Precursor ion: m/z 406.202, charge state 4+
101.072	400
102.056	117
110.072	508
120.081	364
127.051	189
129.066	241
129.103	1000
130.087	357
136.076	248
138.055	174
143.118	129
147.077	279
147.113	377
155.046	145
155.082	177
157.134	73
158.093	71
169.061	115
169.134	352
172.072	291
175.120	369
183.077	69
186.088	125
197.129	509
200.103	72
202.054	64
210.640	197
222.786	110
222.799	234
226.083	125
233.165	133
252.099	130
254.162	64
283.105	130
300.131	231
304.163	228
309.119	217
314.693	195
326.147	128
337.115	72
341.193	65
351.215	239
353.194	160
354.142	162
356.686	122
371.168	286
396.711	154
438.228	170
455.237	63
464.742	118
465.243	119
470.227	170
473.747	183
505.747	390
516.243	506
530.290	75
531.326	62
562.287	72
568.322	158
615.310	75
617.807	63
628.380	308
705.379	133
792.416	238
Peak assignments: 147.113 = y_1 +K, 341.193 = y_3 +GH, 455.237 = y_4 +N, 568.322 = y_5 +L, 705.379 = y_6 +H, 353.194 = y_6^2, 792.416 = y_7 +S, 396.711 = y_7^2, 470.227 = y_8^2 +M[+15.9949], 505.747 = y_9^2 +A, 562.287 = y_10^2 +L, 172.072 = b_2 +GN, 300.131 = b_3 +Q, 371.168 = b_4 +A, 129.103 = y_1-18, 130.087 = y_1-17, 438.228 = y_8-64^2, 473.747 = y_9-64^2, 530.290 = y_10-64^2, 617.807 = y_11-17^2, 155.046 = b_2-17, 283.105 = b_3-17, 354.142 = b_4-17, 101.072 = imm. Q, 110.072 = imm. H
Peptide: GNQAQLAM[+15.9949]SHLNGHK [99%]
PTMs: oxidation on M8
Chemical formula: C66H108N24O22S
Intensity explained: 46%
Bonds covered: 12 of 14
Species: Homo sapiens
Order not shown by the fragments: G1-N2, G13-H14

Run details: Sampled organism(s): Homo sapiens. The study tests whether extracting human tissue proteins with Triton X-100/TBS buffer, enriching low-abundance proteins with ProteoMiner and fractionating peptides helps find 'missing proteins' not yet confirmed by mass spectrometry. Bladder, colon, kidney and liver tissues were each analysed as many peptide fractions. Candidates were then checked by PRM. Experimental condition: material: bladder tissue; method: LC-MS/MS, Q Exactive HF. Fragment ions were generated by HCD.